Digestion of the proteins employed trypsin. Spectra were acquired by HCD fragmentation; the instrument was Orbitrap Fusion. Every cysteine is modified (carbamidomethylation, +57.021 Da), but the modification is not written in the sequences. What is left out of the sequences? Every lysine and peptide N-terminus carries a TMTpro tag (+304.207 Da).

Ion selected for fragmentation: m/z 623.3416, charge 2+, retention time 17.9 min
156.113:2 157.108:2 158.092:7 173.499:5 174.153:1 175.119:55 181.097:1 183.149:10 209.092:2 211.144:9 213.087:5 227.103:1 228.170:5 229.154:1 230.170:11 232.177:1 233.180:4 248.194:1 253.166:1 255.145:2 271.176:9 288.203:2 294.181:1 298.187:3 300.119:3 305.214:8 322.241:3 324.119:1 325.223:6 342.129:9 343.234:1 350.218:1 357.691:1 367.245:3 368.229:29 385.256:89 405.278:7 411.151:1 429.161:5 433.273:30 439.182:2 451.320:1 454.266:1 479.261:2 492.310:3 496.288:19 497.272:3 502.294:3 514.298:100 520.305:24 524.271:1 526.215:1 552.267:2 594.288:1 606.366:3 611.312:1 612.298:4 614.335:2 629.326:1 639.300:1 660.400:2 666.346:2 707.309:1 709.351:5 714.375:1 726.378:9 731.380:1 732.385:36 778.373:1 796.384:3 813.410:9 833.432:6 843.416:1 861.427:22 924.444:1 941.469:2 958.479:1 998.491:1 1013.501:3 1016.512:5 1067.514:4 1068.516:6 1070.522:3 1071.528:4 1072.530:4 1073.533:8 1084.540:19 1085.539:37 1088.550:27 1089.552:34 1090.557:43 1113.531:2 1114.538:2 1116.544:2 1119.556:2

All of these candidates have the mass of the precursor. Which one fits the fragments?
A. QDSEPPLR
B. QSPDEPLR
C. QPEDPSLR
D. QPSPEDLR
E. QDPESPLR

Answer: B, QSPDEPLR. Count of matched b and y ions: 7 for A, 12 for B, 5 for C, 6 for D and 7 for E.

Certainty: 0.99
Matched peaks:
- y(1)-H2O, 157.108
- y(1)-NH3, 158.092
- y(1), 175.119
- internal-PL-CO, 183.149
- internal-EP-H2O, 209.092
- internal-PL, 211.144
- internal-PD, 213.087
- internal-EP, 227.103
- y(2)-NH3, 271.176
- y(2), 288.203
- internal-SPD, 300.119
- tag ion, 305.214
- internal-PDE-H2O, 324.119
- internal-PDE, 342.129
- y(3)-H2O, 367.245
- y(3)-NH3, 368.229
- y(3), 385.256
- a(1), 405.278
- internal-SPDE, 429.161
- b(1), 433.273
- internal-PDEP, 439.182
- a(2), 492.310
- y(4)-H2O, 496.288
- y(4)-NH3, 497.272
- b(2)-H2O, 502.294
- y(4), 514.298
- b(2), 520.305
- internal-PDEPL, 552.267
- y(5)-H2O, 611.312
- y(5)-NH3, 612.298
- prec-H2O^2+, 614.335
- y(5), 629.326
- y(6)-NH3, 709.351
- b(4)-H2O, 714.375
- y(6), 726.378
- b(4), 732.385
- y(7)-NH3, 796.384
- y(7), 813.410
- a(5), 833.432
- b(5)-H2O, 843.416
- b(5), 861.427
- b(6), 958.479